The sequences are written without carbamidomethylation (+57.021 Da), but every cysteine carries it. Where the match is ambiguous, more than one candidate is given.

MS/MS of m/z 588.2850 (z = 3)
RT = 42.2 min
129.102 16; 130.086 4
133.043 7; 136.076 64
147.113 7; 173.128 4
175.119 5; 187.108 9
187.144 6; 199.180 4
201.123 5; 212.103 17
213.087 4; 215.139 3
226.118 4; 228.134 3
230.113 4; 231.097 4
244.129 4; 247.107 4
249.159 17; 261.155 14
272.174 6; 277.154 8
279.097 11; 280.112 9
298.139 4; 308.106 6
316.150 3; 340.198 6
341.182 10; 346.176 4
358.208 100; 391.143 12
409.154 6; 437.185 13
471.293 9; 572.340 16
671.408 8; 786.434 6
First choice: YICFTEYDVTIPNK
Chance of being right: 0.99
Modifications: only the fixed ones; Elemental formula: C81H119N17O25S; Calculated mass: 1761.8284 Da; Share of listed intensity explained: 90%; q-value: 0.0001; From protein: 2,3-bisphosphoglycerate-independent phosphoglycerate mutase (gpmI, C7GDM9); Position in protein: 289-302; Observed mass: 1761.833 Da; Residues the ladder does not order: Y1-I2, F4-Y7
Fragment matches: [(129.102, "y1-H2O+"), (130.086, "y1-NH3+"), (133.043, "Imm-C(cam)"), (136.076, "Imm-Y"), (147.113, "y1+"), (173.128, "internal-VT-CO"), (187.144, "internal-TI-CO"), (201.123, "internal-VT"), (212.103, "internal-PN"), (213.087, "internal-TE-H2O"), (215.139, "internal-TI"), (231.097, "internal-TE"), (244.129, "y2-NH3+"), (249.159, "a2+"), (261.155, "y2+"), (277.154, "b2+"), (279.097, "internal-YD"), (280.112, "internal-CF-CO"), (298.139, "internal-DVT-H2O"), (308.106, "internal-CF"), (316.150, "internal-DVT"), (340.198, "y3-H2O+"), (341.182, "y3-NH3+"), (358.208, "y3+"), (391.143, "internal-CFT-H2O"), (409.154, "internal-CFT"), (437.185, "b3+"), (471.293, "y4+"), (572.340, "y5+"), (671.408, "y6+"), (786.434, "y7+")]

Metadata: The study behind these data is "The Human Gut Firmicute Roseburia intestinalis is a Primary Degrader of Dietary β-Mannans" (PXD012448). The sample originates from Roseburia intestinalis L1-82. Sample conditions: strain: L1-82; genome: PRJNA30005; medium: YCFA with 0.5% glucose; time: mid-exponential phase. Enzymatic digestion was performed using trypsin. Peptides were fragmented with HCD and the spectra were recorded on Q Exactive.